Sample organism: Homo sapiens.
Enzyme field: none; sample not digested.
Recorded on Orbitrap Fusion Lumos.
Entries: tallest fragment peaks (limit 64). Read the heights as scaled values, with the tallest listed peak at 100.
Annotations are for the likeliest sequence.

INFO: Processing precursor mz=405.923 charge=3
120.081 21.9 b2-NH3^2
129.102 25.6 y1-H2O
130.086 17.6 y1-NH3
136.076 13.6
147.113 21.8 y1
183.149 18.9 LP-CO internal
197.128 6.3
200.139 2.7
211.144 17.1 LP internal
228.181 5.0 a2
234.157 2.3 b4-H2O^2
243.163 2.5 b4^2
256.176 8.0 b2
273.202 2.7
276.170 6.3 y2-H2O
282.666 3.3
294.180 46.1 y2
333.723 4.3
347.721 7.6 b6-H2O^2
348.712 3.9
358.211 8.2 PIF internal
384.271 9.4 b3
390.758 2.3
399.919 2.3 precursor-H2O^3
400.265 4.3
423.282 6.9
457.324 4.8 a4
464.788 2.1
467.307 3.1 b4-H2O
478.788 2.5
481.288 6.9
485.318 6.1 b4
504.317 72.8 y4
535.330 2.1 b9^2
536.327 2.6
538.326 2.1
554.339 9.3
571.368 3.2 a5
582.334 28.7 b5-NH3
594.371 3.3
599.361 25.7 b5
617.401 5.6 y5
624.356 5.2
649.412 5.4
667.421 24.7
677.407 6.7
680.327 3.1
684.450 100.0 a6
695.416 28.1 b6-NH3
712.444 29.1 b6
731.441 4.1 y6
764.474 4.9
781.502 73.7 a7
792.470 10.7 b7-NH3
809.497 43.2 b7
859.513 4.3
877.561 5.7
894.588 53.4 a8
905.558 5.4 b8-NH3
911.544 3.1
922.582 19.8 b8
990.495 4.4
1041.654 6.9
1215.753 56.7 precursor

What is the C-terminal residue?
The residue is lysine (K).

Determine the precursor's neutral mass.
By the relation M = (m/z − 1.00728) × 3, M is 1214.747 Da.

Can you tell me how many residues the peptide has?
Its length is 10 residues.

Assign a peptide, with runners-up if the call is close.
RVKTNLPIFK (secure, 99%)

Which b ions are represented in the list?
b2, b3, b4, b5, b6, b7, b8 and b9.